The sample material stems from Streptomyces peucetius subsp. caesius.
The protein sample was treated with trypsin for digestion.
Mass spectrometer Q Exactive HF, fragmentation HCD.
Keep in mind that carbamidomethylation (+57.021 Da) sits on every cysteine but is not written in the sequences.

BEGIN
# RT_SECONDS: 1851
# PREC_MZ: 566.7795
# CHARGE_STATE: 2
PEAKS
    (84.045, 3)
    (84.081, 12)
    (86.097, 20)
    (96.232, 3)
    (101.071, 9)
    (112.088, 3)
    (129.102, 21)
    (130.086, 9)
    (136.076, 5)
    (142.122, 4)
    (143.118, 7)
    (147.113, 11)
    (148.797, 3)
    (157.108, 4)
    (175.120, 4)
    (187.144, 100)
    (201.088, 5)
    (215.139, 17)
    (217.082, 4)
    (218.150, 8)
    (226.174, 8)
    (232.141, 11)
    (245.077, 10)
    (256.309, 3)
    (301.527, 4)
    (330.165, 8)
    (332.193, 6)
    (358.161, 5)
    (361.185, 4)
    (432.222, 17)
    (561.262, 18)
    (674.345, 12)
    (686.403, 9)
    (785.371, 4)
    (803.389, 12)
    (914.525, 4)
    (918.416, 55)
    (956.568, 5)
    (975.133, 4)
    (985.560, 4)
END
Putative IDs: {"TLDELEAEGR": "near certain"}
Modified residues: none
Chemical formula: C46H77N13O20
Calculated monoisotopic mass: 1131.5408 Da
Precursor mass error: +3.2 ppm
Share of listed intensity explained: 70%
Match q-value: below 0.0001
Precursor neutral mass: 1131.544 Da
Marked peaks:
a2 187.14
y8 918.42
L/I immonium 86.10
y5 561.26
b2 215.14
y4 432.22
y6 674.35
y7 803.39
y2 232.14
internal-DE 245.08
b3 330.17
internal-LDE 358.16
internal-EA 201.09
y7-H2O 785.37
y3 361.19
y1 175.12
y1-H2O 157.11
internal-DE-CO 217.08
R-NH3 immonium 112.09
E-H2O immonium 84.05